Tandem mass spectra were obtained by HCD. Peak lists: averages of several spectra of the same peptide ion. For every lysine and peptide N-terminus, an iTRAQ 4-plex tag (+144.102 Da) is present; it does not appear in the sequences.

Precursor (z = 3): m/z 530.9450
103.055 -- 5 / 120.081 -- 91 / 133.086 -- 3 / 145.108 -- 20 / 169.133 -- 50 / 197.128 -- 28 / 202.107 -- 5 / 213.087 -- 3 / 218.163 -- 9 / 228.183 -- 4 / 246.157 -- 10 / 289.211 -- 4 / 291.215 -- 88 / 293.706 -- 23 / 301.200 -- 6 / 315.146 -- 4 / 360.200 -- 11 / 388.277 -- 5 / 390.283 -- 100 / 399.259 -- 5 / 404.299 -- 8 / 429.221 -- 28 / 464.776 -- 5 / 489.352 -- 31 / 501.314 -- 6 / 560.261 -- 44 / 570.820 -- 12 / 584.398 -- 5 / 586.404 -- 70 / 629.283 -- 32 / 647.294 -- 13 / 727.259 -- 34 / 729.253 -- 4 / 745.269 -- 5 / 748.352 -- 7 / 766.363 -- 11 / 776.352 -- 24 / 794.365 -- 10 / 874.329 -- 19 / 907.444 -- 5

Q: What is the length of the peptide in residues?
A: It has 11 residues.

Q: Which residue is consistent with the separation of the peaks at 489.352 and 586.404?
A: gap=97.052; residue=proline (P); residue mass=97.053

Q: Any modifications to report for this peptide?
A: Yes. Reportable: phosphorylation on S3.

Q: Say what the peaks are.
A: Imm-F (120.081), tag ion (145.108), int(PV-CO) (169.133), int(PV) (197.128), a1 (218.163), b1 (246.157), y1 (291.215), y4(2+) (293.706), b2 (360.200), y2 (390.283), b3-H3PO4 (429.221), y3 (489.352), b4-H3PO4 (560.261), y4 (586.404), b5-H3PO4 (647.294), b5-H2O (727.259), b5 (745.269), b6-H3PO4 (794.365), b6-H2O (874.329), b7-H3PO4 (907.444)

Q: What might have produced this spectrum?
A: TNS[Phospho]MSFLPVVK
Confidence: 99%

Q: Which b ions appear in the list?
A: b1, b2 and b5.

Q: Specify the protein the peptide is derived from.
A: Nesprin-2 (Syne2, Q6ZWQ0), residues 4094 to 4104.

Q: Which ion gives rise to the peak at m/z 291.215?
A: Peak at m/z 291.215, assigned y1: the last residue (K), charge 1+.